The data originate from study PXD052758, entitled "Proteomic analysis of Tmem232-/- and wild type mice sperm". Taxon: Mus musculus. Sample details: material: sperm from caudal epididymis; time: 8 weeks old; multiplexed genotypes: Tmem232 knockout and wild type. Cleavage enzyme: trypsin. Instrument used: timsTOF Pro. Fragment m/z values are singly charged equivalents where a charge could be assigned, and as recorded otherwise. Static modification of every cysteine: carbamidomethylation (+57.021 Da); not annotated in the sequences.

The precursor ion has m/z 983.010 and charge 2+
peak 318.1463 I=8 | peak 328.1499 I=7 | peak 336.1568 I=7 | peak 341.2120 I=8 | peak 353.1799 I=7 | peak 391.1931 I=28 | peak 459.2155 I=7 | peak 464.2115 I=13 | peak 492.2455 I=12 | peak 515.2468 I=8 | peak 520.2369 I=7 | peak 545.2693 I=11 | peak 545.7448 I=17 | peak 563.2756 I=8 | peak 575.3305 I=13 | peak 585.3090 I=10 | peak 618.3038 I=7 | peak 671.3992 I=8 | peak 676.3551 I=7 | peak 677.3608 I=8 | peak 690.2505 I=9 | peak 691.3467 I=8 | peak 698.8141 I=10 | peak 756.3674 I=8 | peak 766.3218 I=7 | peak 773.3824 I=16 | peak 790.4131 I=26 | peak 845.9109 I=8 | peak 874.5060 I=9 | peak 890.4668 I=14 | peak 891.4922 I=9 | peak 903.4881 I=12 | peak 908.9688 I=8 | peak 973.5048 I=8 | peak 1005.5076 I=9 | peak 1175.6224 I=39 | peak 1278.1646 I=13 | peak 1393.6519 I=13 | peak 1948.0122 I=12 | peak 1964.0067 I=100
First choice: NLYTAQVIGDDLSDSLIK - firm, 99%
Mods: none; Chemical formula: C86H141N21O31; Intensity explained: 42%; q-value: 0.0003; From protein: Deleted in lung and esophageal cancer protein 1 homolog (Dlec1, Q8BLA1); Location: 102-119; Protein's organism: Mus musculus; Measured neutral mass: 1964.005 Da; Order not shown by the fragments: N1-Y3, D11-S13, D14-K18
Peak assignments: 318.1463 = internal YTA-H2O; 336.1568 = internal YTA; 391.1931 = b(3); 464.2115 = internal YTAQ; 492.2455 = b(4); 545.2693 = b(5)-H2O; 563.2756 = b(5); 575.3305 = y(5); 691.3467 = b(6); 773.3824 = b(7)-NH3; 790.4131 = b(7); 890.4668 = y(8); 903.4881 = b(8); 1005.5076 = y(9); 1175.6224 = y(11)